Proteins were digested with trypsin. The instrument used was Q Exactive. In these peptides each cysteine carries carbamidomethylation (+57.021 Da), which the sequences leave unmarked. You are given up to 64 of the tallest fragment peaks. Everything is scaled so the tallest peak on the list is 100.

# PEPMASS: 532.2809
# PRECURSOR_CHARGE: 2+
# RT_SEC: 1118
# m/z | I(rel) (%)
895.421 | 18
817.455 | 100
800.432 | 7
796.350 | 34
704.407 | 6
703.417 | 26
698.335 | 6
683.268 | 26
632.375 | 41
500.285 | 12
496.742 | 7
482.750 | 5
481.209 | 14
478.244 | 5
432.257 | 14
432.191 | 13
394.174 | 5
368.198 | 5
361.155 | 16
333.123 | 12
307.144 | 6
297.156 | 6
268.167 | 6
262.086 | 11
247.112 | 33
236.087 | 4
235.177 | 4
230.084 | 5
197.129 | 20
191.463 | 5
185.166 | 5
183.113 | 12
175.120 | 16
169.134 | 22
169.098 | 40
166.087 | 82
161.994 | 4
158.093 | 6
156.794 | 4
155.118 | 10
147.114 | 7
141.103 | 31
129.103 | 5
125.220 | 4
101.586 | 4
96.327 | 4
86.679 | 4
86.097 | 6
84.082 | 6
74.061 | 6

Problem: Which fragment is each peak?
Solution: 175.120 y1+ | 432.257 y4+ | 632.375 y6+ | 703.417 y7+ | 817.455 y8+ | 482.750 y9++ | 247.112 b2+ | 361.155 b3+ | 432.191 b4+ | 158.093 y1-NH3+ | 800.432 y8-NH3+ | 183.113 b2-CH4SO+ | 297.156 b3-CH4SO+ | 500.285 prec-CH4SO++ | 333.123 internal-M[Oxidation]NA | 74.061 imm. T

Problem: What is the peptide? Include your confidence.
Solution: VM[Oxidation]NAVTGTVR, 0.99